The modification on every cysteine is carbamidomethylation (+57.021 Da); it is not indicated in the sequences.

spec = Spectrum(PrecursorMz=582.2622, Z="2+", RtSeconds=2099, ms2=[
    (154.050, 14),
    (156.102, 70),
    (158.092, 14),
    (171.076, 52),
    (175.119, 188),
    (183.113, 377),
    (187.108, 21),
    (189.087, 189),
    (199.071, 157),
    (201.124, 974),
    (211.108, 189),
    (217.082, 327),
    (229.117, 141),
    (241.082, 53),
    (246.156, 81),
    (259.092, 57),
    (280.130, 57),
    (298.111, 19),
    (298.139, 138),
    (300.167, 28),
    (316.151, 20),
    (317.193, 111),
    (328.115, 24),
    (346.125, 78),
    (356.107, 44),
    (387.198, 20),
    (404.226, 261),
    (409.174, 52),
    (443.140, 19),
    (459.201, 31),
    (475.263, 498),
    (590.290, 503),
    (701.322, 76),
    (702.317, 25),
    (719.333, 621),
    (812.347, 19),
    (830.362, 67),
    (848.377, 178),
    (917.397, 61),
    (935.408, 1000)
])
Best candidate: EVSEEDASAAR
Estimated confidence: 0.99
Not ruled out: nothing close
Calculated mass: 1162.5102 Da | Explained intensity: 89% | Bond coverage: 9 of 10 | Protein: DUF2254 domain-containing protein (SPO1629, Q5LSY5)
Interpreted peaks:
158.092 y1-NH3
175.119 y1
187.108 int(VS)
189.087 int(SE-CO)
199.071 int(SE-H2O)
201.124 a2
211.108 b2-H2O
217.082 int(SE)
229.117 b2
241.082 int(EE-H2O)
246.156 y2
259.092 int(EE)
298.139 b3-H2O
300.167 y3-NH3
316.151 b3
317.193 y3
328.115 int(SEE-H2O)
346.125 int(SEE)
387.198 y4-NH3
404.226 y4
459.201 y9-H2O++
475.263 y5
590.290 y6
701.322 y7-H2O
719.333 y7
830.362 y8-H2O
848.377 y8
917.397 y9-H2O
935.408 y9

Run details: Organisms in this study: Alteromonas macleodii and Ruegeria pomeroyi DSS-3. Recorded for this sample: strain: DSS-3; material: cells; medium: acetate. enzyme=trypsin. Recorded on Orbitrap Fusion.